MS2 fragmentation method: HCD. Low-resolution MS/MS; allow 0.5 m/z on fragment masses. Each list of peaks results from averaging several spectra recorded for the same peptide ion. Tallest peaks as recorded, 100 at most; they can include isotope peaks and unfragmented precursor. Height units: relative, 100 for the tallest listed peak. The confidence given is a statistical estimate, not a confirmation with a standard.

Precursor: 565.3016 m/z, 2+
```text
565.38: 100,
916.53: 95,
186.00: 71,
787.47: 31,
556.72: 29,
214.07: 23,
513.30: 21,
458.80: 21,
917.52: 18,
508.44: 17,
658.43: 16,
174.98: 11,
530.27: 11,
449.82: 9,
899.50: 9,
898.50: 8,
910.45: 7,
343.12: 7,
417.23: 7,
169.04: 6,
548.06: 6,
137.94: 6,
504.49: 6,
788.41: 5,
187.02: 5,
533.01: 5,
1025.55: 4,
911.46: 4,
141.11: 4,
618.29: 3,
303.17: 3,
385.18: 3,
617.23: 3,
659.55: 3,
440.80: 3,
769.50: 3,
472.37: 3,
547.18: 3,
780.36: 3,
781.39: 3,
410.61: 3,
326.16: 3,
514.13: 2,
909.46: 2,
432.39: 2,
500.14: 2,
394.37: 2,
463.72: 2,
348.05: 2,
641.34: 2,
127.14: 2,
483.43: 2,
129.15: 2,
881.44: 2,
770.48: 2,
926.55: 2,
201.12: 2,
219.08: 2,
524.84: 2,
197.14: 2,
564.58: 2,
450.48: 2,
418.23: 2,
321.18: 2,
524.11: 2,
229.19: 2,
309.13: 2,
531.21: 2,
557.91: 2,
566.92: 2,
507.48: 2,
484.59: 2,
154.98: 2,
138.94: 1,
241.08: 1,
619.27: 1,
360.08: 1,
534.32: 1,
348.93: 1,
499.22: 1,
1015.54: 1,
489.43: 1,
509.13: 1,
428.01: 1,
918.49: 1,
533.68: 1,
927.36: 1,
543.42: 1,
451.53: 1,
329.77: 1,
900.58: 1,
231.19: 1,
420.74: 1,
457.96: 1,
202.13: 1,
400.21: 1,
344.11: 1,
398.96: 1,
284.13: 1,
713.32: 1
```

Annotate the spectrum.
y1 174.98, y2 303.17, y3 417.23, y4 530.27, y5 658.43, y6 787.47, y7 916.53, y7^2 458.80, y8^2 508.44, b2 214.07, b3 343.12, y4-NH3 513.30, y5-NH3 641.34, y6-H2O 769.50, y7-H2O 898.50, y7-NH3 899.50, y7-H2O^2 449.82, b3-NH3 326.16, a2 186.00, y3 13C 418.23, y4-NH3 13C 514.13, y4 13C 531.21, y5 13C 659.55, y6 13C 788.41, y7-NH3 13C 900.58, y7 13C 917.52

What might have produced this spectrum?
{"NVEEQLNKR": "99%"}

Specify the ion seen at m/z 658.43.
The ion y5 gives the peak at m/z 658.43; it corresponds to the last 5 residues (QLNKR), charge 1+.

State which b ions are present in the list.
b2 and b3.